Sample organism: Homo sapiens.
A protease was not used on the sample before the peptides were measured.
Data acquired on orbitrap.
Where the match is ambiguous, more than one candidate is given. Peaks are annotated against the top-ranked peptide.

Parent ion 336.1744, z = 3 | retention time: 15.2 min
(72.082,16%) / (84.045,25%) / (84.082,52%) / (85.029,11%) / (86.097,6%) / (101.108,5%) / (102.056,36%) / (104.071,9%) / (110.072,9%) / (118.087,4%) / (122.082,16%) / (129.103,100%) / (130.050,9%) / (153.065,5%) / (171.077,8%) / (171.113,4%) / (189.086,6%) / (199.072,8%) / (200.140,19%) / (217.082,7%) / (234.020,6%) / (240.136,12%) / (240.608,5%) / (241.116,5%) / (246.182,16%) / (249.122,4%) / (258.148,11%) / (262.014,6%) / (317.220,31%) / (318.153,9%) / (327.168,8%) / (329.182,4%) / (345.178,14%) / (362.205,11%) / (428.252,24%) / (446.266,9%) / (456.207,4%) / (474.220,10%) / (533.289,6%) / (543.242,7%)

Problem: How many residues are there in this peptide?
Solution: It contains 9 residues.

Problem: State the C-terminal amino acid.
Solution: The residue is valine (V).

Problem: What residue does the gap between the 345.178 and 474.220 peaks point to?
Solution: The gap comes to 129.042. The residue that fits is glutamate (E), residue mass 129.043.

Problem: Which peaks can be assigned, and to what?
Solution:
118.09 y1
246.18 y2
317.22 y3
446.27 y4
533.29 y5
258.15 b2
345.18 b3
474.22 b4
428.25 y4-H2O
240.14 b2-H2O
241.12 b2-NH3
327.17 b3-H2O
456.21 b4-H2O
543.24 b5-H2O
101.11 a1
329.18 int(EAK)
72.08 V immonium
84.05 E-H2O immonium
84.08 K-NH3 immonium
102.06 E immonium

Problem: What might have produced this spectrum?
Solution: KESESEAKV
Confidence: 99%
Runners-up: none

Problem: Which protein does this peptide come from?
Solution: Phosphatidate cytidylyltransferase 2 (CDS2, O95674), residues 19 to 27.

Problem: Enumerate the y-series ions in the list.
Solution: y1, y2, y3, y4 and y5.

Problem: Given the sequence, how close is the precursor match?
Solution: A theoretical m/z of 336.1732 puts the error at +3.5 ppm.

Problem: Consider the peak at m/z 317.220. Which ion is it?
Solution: The m/z 317.220 peak is y3, meaning the last 3 residues (AKV), charge 1+.